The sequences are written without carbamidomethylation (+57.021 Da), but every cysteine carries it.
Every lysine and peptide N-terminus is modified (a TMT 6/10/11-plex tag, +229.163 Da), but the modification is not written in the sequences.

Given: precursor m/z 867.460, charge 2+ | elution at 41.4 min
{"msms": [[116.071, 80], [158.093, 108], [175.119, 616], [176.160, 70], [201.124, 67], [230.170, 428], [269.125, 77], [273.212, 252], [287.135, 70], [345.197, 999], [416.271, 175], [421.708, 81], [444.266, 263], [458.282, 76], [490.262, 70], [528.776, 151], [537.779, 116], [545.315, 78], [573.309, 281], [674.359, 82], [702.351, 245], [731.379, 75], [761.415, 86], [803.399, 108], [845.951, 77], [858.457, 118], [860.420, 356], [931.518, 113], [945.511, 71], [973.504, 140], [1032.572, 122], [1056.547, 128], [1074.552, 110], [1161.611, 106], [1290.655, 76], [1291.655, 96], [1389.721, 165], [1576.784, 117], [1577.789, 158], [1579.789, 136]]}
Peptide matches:
* DVEETGITVASVER | 99%
Modified residues: only the fixed ones | Explained intensity: 78% | Bond coverage: 10 of 13 | From protein: Zinc finger CCCH domain-containing protein 15 (Zc3h15, Q3TIV5) | Protein's organism: Mus musculus | Stretches of unproven order: V9-A10, S11-E13
Peak labels: y1-NH3 158.093 | y1 175.119 | int TV 201.124 | cleaved tag 230.170 | y2-NH3 287.135 | b1 345.197 | a2 416.271 | b2 444.266 | y4 490.262 | a3 545.315 | b3 573.309 | a4 674.359 | b4 702.351 | y7 761.415 | b5 803.399 | prec-H2O^2 858.457 | b6 860.420 | y9 931.518 | a7 945.511 | b7 973.504 | y10 1032.572 | b8-H2O 1056.547 | b8 1074.552 | y11 1161.611 | y12 1290.655 | y12 13C 1291.655 | y13 1389.721

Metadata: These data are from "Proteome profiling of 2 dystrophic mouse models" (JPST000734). This one is from Mus musculus. Experimental condition: strain: C57BL/6 background; material: tibialis anterior muscle; health: mixed: healthy and Duchenne muscular dystrophy models; time: 80 weeks of age; multiplexed genotypes: wild type, mdx, mdx52 (3 mice each); fraction: IEF fraction 13. Proteolysis: trypsin. Instrument: Q Exactive (fragmentation by HCD).